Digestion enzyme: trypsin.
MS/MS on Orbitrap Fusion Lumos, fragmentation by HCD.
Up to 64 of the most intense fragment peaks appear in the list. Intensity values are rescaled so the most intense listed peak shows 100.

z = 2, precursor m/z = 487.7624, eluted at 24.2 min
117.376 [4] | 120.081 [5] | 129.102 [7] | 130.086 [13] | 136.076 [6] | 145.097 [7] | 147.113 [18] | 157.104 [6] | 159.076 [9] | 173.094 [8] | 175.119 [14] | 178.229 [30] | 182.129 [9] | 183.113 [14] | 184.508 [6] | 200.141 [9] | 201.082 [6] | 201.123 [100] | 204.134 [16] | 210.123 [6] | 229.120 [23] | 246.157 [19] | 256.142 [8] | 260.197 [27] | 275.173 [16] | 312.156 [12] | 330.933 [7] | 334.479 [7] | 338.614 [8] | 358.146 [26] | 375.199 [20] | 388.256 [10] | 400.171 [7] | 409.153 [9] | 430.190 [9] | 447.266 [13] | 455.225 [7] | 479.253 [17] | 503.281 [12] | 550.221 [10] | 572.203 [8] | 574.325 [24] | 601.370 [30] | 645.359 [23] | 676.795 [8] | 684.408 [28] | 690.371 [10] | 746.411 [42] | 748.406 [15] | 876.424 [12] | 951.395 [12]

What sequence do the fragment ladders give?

The precursor appears at m/z 487.7624 with charge 2+; its neutral mass is 973.510 Da.

y ladder, starting at 19.018 for water plus a proton, read from the C-terminus:
y1 147.113: +128.095 = K
y2 204.134: +57.021 = G
y3 275.173: +71.039 = A
y4 388.256: +113.083 = L/I
y5 503.281: +115.025 = D
y6 574.325: +71.044 = A
y7 645.359: +71.034 = A
y8 746.411: +101.052 = T
Subtract the last y ion from the whole peptide (MH+): 228.11 = a gap that could be D + L/I, or E + V, or M + P

Reading, N- to C-terminus: {228.11}TAADLAGK (unresolved stretches are given as masses). L is written for L/I.

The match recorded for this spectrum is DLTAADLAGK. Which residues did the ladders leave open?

228.11 Da is DL, whose residues add up to 228.111.
Total: 973.508 Da calculated, 973.510 Da from the precursor.

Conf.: firm
Fragment ions:
129.102	y1-H2O+
130.086	y1-NH3+
145.097	int(TA-CO)
147.113	y1+
173.094	int(TA)
201.123	a2+
204.134	y2+
229.120	b2+
275.173	y3+
312.156	b3-H2O+
388.256	y4+
479.253	p-NH3++
503.281	y5+
574.325	y6+
645.359	y7+
746.411	y8+